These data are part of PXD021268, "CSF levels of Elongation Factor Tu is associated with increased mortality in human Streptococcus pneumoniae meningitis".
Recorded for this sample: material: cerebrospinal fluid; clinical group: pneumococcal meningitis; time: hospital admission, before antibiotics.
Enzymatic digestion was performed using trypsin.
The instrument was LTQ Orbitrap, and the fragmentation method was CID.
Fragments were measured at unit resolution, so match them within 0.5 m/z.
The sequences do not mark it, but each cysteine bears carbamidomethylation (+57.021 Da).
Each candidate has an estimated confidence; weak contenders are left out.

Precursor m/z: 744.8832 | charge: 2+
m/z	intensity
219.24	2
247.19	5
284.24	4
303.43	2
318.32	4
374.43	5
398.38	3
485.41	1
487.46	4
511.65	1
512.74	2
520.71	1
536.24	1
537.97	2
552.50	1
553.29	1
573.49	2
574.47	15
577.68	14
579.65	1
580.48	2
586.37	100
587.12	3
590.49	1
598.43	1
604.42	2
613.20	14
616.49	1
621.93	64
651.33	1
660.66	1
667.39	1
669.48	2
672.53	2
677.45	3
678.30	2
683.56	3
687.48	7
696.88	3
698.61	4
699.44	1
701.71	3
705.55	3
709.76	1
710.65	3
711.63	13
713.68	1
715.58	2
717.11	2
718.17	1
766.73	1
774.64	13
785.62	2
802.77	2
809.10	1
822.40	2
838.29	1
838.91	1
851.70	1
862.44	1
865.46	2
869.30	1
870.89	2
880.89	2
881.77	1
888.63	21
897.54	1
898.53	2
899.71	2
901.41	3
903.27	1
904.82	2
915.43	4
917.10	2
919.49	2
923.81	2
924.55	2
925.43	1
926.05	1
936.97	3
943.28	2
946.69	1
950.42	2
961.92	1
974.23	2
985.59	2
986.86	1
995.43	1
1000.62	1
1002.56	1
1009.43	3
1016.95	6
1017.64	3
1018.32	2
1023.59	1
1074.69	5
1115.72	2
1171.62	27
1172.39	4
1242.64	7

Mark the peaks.
374.43: y(3)+ +AQR; 487.46: y(4)+ +L; 574.47: y(5)+ +S; 774.64: y(7)+ +SL; 888.63: y(8)+ +N; 1074.69: y(9)+ +W; 1171.62: y(10)+ +P; 586.37: y(10)++; 1242.64: y(11)+ +A; 621.93: y(11)++; 247.19: b(2)+ +FV; 318.32: b(3)+ +A; 715.58: b(6)+ +PWN; 915.43: b(8)+ +SL; 1115.72: b(10)+ +SL; 577.68: y(10)-H2O++; 613.20: y(11)-H2O++; 698.61: b(6)-NH3+; 699.44: b(6)-NH3+ M+1

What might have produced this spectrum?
{"FVAPWNSLSLAQR": 0.99}

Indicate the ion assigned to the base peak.
It is y(10)++ at m/z 586.37: the last 10 residues (PWNSLSLAQR), charge 2+.